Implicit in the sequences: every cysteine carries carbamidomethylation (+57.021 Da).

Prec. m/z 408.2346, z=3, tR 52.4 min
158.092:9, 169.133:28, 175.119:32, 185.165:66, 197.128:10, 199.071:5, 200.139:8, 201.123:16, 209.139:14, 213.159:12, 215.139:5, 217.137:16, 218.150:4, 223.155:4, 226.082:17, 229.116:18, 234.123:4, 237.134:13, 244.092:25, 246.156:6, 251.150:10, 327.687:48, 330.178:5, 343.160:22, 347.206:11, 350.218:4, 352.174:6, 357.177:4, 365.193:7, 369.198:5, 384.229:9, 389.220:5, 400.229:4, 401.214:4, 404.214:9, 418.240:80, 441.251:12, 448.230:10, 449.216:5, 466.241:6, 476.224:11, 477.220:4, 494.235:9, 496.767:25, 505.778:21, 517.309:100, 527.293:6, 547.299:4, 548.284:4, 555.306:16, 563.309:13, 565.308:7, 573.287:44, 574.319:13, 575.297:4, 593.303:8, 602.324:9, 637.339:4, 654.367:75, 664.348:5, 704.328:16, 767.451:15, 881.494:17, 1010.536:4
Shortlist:
1. IVENLHVATAR (99%)
Modifications: none; Calculated mass: 1221.6830 Da; Intensity explained: 71%; Backbone bonds with an ion: 10 of 10; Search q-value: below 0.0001; Source protein: Citrate lyase, beta subunit (citE, Q5LXD8); Residues: 260-270; Taxon: Ruegeria pomeroyi; Stretches of unproven order: none
Matched peaks:
517.31,y5+
418.24,y4+
654.37,y6+
185.17,a2+
327.69,y6++
175.12,y1+
244.09,internal-EN
496.77,y9-H2O++
343.16,internal-VEN
229.12,internal-VE
881.49,y8+
226.08,internal-EN-H2O
555.31,y10++
201.12,internal-VE-CO
767.45,y7+
209.14,internal-HV-CO
237.13,internal-HV
213.16,b2+
441.25,y8++
347.21,y3+
251.15,internal-LH
158.09,y1-NH3+
384.23,y7++
494.24,internal-ENLH
365.19,internal-NLH
246.16,y2+
330.18,y3-NH3+
357.18,internal-ENL
637.34,y6-NH3+
401.21,y4-NH3+
350.22,internal-LHV
400.23,y4-H2O+
223.16,internal-LH-CO
1010.54,y9+

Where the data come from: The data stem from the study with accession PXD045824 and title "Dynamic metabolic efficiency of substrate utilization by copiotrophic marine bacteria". Organisms in this study: Alteromonas macleodii and Ruegeria pomeroyi DSS-3. Recorded for this sample: strain: DSS-3; material: cells; medium: acetate. Digestion protease: trypsin. Acquisition instrument: Orbitrap Fusion.